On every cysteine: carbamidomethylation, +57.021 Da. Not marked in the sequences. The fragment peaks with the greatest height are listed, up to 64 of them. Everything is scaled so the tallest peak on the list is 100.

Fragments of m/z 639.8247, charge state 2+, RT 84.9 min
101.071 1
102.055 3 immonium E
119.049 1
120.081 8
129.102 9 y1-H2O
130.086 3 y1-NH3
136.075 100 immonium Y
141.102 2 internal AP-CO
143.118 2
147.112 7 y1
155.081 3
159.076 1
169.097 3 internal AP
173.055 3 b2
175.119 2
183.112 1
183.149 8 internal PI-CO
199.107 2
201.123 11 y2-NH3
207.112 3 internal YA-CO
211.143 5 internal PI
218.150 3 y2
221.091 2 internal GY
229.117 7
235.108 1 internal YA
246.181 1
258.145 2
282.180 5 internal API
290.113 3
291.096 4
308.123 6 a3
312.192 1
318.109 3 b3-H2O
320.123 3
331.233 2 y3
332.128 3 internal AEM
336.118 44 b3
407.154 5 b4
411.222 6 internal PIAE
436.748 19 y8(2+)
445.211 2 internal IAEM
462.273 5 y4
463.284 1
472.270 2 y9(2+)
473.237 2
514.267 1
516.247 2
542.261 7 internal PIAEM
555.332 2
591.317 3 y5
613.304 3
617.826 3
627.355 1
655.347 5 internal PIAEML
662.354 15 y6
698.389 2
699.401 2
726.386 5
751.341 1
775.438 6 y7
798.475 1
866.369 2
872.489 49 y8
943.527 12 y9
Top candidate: DGYAPIAEMLAK
Conf.: confident
Modified residues: none; Cleavages seen: 10 of 11; Measured neutral mass: 1277.635 Da; Order taken from the database: D1-G2

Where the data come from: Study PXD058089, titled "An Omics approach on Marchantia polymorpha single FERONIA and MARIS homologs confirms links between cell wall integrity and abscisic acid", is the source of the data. Organism(s): Marchantia polymorpha. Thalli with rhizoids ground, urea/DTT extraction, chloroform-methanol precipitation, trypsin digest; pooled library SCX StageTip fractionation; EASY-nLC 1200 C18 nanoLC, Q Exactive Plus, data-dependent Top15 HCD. Protein digestion was performed with trypsin. Acquired on Q Exactive Plus with HCD.